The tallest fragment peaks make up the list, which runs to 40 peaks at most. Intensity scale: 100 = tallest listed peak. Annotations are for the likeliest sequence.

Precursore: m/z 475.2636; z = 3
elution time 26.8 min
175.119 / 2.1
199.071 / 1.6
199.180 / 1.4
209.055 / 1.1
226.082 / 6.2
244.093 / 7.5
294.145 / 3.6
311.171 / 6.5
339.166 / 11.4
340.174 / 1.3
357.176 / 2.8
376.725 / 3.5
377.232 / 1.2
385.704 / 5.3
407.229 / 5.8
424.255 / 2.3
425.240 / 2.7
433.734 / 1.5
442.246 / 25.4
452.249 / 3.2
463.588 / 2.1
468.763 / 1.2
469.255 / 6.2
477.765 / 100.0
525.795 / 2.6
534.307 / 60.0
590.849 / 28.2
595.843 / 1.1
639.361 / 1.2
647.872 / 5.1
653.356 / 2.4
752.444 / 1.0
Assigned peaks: 175.119: y1, 385.704: y6 2+, 442.246: y7 2+, 477.765: y8 2+, 534.307: y9 2+, 590.849: y10 2+, 647.872: y11 2+, 244.093: b2, 357.176: b3, 433.734: y7-NH3 2+, 468.763: y8-H2O 2+, 525.795: y9-NH3 2+, 639.361: y11-NH3 2+, 226.082: b2-H2O, 339.166: b3-H2O, 452.249: b4-H2O, 469.255: precursor-H2O 3+
Possible sequences:
1) ENLLALNTHSRR | 99%
PTMs: none; Calculated monoisotopic mass: 1422.7692 Da; Error: -0.1 ppm; Observed mass: 1422.769 Da

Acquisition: Sample conditions: run type: standard. Fragmentation method: HCD. No biological sample was used; the peptides were synthesised.